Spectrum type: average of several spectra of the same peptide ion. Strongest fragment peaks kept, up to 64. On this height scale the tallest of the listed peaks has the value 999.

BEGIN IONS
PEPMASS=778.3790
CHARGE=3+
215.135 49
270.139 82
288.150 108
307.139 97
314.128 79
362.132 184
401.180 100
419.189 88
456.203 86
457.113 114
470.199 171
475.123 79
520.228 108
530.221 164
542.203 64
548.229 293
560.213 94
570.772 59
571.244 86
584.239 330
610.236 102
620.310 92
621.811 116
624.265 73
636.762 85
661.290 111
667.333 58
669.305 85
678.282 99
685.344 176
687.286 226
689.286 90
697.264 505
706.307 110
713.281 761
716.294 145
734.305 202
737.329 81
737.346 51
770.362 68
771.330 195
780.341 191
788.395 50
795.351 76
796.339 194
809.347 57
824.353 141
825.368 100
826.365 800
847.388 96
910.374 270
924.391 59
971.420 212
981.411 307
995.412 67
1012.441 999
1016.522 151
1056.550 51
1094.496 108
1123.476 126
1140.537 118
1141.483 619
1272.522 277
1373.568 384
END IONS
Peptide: TIEVQNPATGEVLANVSC[Carbamidomethyl]MGSR - 0.90
Monoisotopic mass: 2332.1151 Da; Order not shown by the fragments: T1-I2, E3-N6, P7-E11, C18-R22
Fragment assignments:
m/z 697.26: y6
m/z 981.41: y9
m/z 910.37: y8
m/z 796.34: y7
m/z 685.34: b6
m/z 1140.54: b11
m/z 1094.50: y10
m/z 610.24: y5
m/z 667.33: b6-H2O
m/z 215.14: b2

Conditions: The specimen is from Zea mays. Fragmented by CID.